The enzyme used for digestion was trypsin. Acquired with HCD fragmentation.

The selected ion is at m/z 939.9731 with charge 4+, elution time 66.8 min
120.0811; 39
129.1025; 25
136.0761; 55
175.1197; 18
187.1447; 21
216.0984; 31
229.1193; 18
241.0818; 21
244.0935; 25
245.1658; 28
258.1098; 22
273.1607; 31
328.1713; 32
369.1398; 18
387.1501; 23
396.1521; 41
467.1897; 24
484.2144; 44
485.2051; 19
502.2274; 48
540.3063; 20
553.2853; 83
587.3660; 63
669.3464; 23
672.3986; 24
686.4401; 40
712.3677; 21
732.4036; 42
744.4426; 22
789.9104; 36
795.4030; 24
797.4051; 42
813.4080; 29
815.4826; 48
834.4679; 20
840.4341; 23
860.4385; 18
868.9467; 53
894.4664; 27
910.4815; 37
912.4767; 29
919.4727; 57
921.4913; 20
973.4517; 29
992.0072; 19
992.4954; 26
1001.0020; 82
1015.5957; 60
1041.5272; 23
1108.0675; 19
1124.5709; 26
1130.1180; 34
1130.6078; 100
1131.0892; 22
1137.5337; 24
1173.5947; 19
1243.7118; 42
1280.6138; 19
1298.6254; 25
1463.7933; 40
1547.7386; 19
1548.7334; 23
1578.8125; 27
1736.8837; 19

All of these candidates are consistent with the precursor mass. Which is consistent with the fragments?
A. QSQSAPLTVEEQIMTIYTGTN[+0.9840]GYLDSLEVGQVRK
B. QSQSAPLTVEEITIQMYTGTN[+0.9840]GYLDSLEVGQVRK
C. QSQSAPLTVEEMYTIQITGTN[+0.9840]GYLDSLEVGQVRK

The answer is A. Matched b and y fragment ions: 24 for A, 21 for B and 20 for C.

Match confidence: near certain
Fragment matches: 587.3660 -> y5; 686.4401 -> y6; 815.4826 -> y7; 1015.5957 -> y9; 1130.6078 -> y10; 1243.7118 -> y11; 1463.7933 -> y13; 732.4036 -> y13²⁺; 1578.8125 -> y14; 789.9104 -> y14²⁺; 840.4341 -> y15²⁺; 1736.8837 -> y16; 868.9467 -> y16²⁺; 919.4727 -> y17²⁺; 1001.0020 -> y18²⁺; 1108.0675 -> y20²⁺; 1173.5947 -> y21²⁺; 216.0984 -> b2; 502.2274 -> b5; 712.3677 -> b7; 813.4080 -> b8; 912.4767 -> b9; 1041.5272 -> b10; 1298.6254 -> b12; 129.1025 -> y1-H2O; 860.4385 -> y16-NH3²⁺; 992.0072 -> y18-H2O²⁺; 992.4954 -> y18-NH3²⁺; 484.2144 -> b5-H2O; 485.2051 -> b5-NH3; 795.4030 -> b8-H2O; 894.4664 -> b9-H2O; 1280.6138 -> b12-H2O; 229.1193 -> internal-VE; 258.1098 -> internal-EQ; 369.1398 -> internal-EEQ-H2O; 387.1501 -> internal-EEQ; 540.3063 -> internal-PLTVE; 669.3464 -> internal-PLTVEE; 136.0761 -> imm Y